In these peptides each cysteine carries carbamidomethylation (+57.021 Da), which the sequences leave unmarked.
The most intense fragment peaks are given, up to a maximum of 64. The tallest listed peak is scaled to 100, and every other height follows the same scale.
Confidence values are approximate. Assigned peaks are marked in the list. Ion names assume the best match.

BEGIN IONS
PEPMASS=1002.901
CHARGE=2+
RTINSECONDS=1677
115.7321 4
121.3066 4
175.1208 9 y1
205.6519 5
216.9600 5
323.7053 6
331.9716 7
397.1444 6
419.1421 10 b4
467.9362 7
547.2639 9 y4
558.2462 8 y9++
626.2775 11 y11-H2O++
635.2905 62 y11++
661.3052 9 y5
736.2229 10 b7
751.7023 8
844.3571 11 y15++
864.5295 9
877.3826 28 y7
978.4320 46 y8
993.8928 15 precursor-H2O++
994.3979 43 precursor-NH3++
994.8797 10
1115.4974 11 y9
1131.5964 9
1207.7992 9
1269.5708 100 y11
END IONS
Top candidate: DSDTDSDPGHTSENWGER
Assignment confidence: almost certain, 99%
PTMs: none
Elemental formula: C79H113N25O37
Calculated mass: 2003.7729 Da
Organism: Homo sapiens
Residues whose order the peaks leave open: D1-D3, D5-D7, P8-G9, S12-E13, W15-E17

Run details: Sample from Homo sapiens. enzyme=trypsin. Tandem mass spectra were obtained by HCD.